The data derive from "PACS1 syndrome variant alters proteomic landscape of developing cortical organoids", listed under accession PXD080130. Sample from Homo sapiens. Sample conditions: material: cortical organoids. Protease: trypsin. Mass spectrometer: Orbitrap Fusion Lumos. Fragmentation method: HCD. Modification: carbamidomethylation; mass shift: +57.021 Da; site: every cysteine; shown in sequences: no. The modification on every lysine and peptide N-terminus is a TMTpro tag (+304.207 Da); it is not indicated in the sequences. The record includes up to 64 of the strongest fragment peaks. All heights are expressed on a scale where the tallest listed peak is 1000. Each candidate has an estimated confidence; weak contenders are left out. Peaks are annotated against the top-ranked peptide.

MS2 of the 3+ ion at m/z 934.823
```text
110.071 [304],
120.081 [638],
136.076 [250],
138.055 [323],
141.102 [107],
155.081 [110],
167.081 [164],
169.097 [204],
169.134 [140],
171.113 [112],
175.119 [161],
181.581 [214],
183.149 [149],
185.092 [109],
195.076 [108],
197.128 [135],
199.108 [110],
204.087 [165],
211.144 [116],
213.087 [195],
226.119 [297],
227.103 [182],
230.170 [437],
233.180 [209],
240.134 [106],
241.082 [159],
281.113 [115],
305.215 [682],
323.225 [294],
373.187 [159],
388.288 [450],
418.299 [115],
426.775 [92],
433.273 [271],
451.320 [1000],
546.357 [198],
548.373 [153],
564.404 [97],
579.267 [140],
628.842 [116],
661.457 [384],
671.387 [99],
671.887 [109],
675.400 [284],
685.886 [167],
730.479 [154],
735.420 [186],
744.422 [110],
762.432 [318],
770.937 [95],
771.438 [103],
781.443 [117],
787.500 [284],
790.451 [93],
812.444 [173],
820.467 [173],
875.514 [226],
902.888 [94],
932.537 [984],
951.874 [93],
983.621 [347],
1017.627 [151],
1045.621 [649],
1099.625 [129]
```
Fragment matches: 451.320: y1+ | 932.537: b6+ | 305.215: whole tag | 1045.621: b7+ | 120.081: F immonium | 661.457: y3+ | 983.621: y7-H3PO4+ | 762.432: b4+ | 110.071: H immonium | 226.119: PQ internal | 675.400: b3+ | 787.500: y5-H3PO4+ | 433.273: b1+ | 875.514: b5+ | 546.357: b2+ | 812.444: b12-H3PO4++ | 373.187: PQF internal | 730.479: y4-H3PO4+ | 1017.627: a7+ | 183.149: IP-CO internal | 169.134: PV-CO internal | 197.128: PV internal | 211.144: IP internal | 171.113: IG internal | 744.422: b4-H2O+ | 564.404: y2+
Proposed peptides:
#1 QLESIGIPQFHS[Phospho]PVGS[Phospho]PLK - confident, 99%
Monoisotopic mass: 2801.4415 Da; Intensity explained: 57%; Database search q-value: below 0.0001; From protein: Mitogen-activated protein kinase 6 (MAPK6, Q16659); Species: Homo sapiens; Precursor neutral mass: 2801.447 Da; Stretches of unproven order: P8-S16